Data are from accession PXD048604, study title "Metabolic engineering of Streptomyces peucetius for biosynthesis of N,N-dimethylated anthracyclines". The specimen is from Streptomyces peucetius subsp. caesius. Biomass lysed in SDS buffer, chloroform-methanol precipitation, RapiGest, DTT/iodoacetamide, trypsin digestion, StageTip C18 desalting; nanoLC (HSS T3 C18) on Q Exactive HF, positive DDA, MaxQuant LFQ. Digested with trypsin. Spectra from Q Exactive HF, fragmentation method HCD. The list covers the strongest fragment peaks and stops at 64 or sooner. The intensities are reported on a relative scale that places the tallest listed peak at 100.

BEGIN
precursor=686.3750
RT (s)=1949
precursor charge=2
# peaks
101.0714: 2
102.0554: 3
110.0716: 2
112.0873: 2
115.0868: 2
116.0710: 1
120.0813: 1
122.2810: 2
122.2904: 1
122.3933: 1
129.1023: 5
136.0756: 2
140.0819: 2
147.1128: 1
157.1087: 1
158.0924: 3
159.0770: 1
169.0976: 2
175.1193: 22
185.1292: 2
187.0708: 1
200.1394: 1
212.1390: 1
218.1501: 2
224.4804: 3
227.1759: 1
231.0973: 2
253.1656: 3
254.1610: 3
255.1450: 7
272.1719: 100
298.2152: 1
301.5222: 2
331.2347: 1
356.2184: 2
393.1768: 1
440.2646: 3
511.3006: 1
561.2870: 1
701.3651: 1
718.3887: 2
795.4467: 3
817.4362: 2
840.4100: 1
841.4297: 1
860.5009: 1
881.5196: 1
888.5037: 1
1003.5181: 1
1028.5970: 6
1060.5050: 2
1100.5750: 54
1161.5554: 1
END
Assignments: 175.12 y1 | 272.17 y2 | 718.39 b6 | 1100.58 b10 | 157.11 y1-H2O | 158.09 y1-NH3 | 254.16 y2-H2O | 255.15 y2-NH3 | 253.17 b2-NH3 | 701.37 b6-NH3 | 159.08 internal GE-CO | 169.10 internal AP | 187.07 internal GE | 102.06 immonium E | 112.09 immonium R-NH3 | 136.08 immonium Y
Peptide matches:
- LRVYGEVAPDPR 90%
Modified residues: none | Chemical formula: C61H98N18O18 | Theoretical neutral mass: 1370.7306 Da | Error: +3.5 ppm | Share of listed intensity explained: 75% | Cleavages seen: 3 of 11 | Observed mass: 1370.735 Da | Order taken from the database: L1-E6, V7-D10